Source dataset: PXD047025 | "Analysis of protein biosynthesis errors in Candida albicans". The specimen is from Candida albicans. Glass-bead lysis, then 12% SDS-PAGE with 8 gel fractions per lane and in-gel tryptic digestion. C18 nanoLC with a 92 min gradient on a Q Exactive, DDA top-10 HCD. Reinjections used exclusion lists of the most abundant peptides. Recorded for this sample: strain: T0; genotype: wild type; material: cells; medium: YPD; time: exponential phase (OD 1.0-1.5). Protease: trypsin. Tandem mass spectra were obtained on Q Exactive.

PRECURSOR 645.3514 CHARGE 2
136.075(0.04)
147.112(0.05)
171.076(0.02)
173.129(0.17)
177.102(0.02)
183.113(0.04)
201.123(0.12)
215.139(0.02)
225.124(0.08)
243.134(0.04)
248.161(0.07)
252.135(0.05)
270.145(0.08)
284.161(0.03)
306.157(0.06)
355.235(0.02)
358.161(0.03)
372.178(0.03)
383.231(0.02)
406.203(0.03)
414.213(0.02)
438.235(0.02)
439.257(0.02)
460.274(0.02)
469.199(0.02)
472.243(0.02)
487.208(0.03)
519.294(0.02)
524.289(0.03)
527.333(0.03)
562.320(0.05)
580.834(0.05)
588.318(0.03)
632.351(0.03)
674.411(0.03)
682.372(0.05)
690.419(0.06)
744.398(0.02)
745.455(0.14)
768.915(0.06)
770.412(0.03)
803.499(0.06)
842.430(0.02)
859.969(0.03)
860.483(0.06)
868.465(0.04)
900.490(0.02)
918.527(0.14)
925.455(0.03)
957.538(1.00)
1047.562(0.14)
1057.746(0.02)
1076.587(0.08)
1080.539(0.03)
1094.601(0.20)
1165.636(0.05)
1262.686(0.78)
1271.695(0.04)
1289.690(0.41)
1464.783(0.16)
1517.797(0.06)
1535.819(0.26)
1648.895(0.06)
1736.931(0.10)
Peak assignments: y1 at 147.112 | y2 at 248.161 | y5 at 562.320 | y6 at 690.419 | y7 at 803.499 | y8 at 918.527 | y9 at 1047.562 | y9²⁺ at 524.289 | y10²⁺ at 580.834 | b2 at 243.134 | b3 at 372.178 | b4 at 487.208 | b7 at 842.430 | b8²⁺ at 472.243 | b2-H2O at 225.124 | b4-H2O at 469.199 | b8-H2O at 925.455 | a2 at 215.139 | p at 1289.690
Sequences that fit:
#1 (+42.01)-SIEDLKNTVTK: 0.99
Mods: acetylation on the N-terminus
Elemental formula: C55H96N14O21
Monoisotopic mass: 1288.6874 Da
Precursor mass error: +0.6 ppm
Protein: Adenylate kinase (ADK1, Q5A4Q1)
Position in protein: 2-12
Precursor neutral mass: 1288.688 Da
Order not fixed by the main ion series: none